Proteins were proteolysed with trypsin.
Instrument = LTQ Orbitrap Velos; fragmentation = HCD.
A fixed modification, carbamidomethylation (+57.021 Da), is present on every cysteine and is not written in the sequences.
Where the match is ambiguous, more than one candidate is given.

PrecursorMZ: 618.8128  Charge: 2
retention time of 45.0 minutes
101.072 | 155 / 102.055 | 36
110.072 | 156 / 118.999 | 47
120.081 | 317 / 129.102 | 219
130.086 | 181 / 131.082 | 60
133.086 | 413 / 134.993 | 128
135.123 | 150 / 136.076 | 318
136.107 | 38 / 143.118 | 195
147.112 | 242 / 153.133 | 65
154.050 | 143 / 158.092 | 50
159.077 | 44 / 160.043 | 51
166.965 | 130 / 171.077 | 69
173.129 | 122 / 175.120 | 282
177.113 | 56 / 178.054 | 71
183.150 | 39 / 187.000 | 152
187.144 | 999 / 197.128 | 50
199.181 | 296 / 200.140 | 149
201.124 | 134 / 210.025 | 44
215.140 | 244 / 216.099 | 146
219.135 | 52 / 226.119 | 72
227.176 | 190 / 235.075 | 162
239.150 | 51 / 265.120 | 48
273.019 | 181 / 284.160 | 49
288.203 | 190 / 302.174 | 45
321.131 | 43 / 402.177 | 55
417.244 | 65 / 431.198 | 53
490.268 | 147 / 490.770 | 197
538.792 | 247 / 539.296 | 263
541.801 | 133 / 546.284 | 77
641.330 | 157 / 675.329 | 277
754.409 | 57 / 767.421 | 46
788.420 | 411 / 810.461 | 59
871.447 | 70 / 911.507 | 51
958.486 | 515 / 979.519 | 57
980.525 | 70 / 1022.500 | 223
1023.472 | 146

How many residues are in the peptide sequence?
It contains 10 residues.

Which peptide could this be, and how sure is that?
TLSM(ox)IEEEIR
Match probability: 0.99
Could also be: none close

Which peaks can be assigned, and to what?
175.120,y1 +R
288.203,y2 +I
417.244,y3 +E
546.284,y4 +E
675.329,y5 +E
788.420,y6 +I
1022.500,y8 +SM(ox)
215.140,b2 +TL
302.174,b3 +S
158.092,y1-NH3
958.486,y8-CH4SO
197.128,b2-H2O
284.160,b3-H2O
431.198,b4-H2O
187.144,a2
102.055,imm. E

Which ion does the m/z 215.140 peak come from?
m/z 215.140 is labelled b2, which refers to the first 2 residues (TL), charge 1+.

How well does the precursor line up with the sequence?
The calculated m/z equals 618.8107; accordingly, the error equals +3.5 ppm.

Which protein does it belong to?
PALM2-AKAP2 fusion protein (Pakap, O54931), residues 934 to 943.

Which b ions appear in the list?
b2 and b3.